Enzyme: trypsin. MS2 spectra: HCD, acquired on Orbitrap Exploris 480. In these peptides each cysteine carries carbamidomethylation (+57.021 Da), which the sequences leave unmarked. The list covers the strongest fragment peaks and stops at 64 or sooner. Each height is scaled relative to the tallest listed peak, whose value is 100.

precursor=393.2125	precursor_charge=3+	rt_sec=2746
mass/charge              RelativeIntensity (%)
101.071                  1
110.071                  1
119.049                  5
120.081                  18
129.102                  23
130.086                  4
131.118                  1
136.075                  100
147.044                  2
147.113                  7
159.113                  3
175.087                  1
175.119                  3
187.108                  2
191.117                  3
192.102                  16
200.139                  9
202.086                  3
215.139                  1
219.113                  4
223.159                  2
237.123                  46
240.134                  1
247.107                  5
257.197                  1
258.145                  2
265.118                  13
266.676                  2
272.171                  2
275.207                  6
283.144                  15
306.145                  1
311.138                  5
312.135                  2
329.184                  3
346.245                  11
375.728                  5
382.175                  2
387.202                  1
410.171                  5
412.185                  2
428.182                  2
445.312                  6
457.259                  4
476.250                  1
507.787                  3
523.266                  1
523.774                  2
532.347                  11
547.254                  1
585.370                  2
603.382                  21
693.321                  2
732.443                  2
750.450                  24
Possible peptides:
#1 YTYFASVAKK 0.99
Mods: none
Molecular formula: C57H84N12O15
Calculated monoisotopic mass: 1176.6179 Da
Error: -1.9 ppm
Backbone bonds with an ion: 9 of 9
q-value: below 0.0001
Precursor neutral mass: 1176.616 Da
Order not fixed by the main ion series: none
Marked peaks:
* 120.081 = immonium F
* 129.102 = y1-H2O
* 130.086 = y1-NH3
* 136.075 = immonium Y
* 147.113 = y1
* 159.113 = internal SV-CO
* 187.108 = internal SV
* 191.117 = internal FA-CO
* 200.139 = internal AK
* 219.113 = internal FA
* 223.159 = y4^2
* 237.123 = a2
* 240.134 = internal ASV-H2O
* 247.107 = b2-H2O
* 257.197 = y2-H2O
* 258.145 = internal ASV
* 265.118 = b2
* 266.676 = y5^2
* 275.207 = y2
* 283.144 = internal YF-CO
* 306.145 = internal FAS
* 311.138 = internal YF
* 329.184 = internal ASVA
* 346.245 = y3
* 375.728 = y7^2
* 382.175 = internal YFA
* 410.171 = b3-H2O
* 412.185 = internal TYF
* 428.182 = b3
* 445.312 = y4
* 457.259 = y8^2
* 507.787 = y9^2
* 532.347 = y5
* 585.370 = y6-H2O
* 603.382 = y6
* 732.443 = y7-H2O
* 750.450 = y7